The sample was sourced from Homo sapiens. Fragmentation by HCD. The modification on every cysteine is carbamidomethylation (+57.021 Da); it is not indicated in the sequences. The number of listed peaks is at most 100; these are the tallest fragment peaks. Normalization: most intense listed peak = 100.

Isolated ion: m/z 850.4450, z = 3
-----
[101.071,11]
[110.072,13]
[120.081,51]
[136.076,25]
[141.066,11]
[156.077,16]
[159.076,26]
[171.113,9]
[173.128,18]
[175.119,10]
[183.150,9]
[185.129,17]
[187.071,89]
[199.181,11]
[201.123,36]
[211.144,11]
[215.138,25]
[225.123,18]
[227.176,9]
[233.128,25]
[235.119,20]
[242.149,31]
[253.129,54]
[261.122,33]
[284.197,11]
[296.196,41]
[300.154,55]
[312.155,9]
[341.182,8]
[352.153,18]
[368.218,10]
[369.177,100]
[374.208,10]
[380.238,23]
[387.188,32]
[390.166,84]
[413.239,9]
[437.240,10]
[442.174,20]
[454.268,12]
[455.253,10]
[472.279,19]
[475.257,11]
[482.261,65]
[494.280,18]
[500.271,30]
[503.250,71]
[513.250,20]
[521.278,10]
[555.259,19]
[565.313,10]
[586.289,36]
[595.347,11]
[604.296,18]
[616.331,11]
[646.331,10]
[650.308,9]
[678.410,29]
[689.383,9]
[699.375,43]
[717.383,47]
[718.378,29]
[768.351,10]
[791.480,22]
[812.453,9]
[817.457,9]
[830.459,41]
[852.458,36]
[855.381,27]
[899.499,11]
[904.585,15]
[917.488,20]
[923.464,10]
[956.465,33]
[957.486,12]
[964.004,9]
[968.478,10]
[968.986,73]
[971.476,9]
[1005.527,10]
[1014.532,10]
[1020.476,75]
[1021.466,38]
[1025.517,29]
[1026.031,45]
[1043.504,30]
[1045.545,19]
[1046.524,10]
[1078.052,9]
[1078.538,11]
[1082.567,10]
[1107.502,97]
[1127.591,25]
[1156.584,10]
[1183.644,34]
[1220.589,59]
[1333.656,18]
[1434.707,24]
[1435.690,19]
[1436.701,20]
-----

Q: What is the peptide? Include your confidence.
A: GELSIIPYEITLLSPCLHM[Oxidation]LPH (99%)

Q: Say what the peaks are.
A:
mz,ion
156.08,y1
253.13,y2
513.25,y4
650.31,y5
1020.48,y8
1107.50,y9
1220.59,y10
1434.71,y12
968.99,y16 2+
1025.52,y17 2+
187.07,b2
300.15,b3
387.19,b4
500.27,b5
235.12,y2-H2O
1043.50,y9-CH4SO
369.18,b4-H2O
482.26,b5-H2O
595.35,b6-H2O
159.08,a2
472.28,a5
374.21,IPY internal
390.17,PYE internal
503.25,IPYE internal
604.30,PYEIT internal
717.38,PYEITL internal
768.35,PCLHM[Oxidation]L internal
110.07,immonium H
136.08,immonium Y

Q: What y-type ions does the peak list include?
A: y1, y2, y4, y5, y8, y9, y10, y12, y16 and y17.

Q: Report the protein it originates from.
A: Lysine--tRNA ligase (KARS1, Q15046), residues 194 to 215.

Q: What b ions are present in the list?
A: b2, b3, b4 and b5.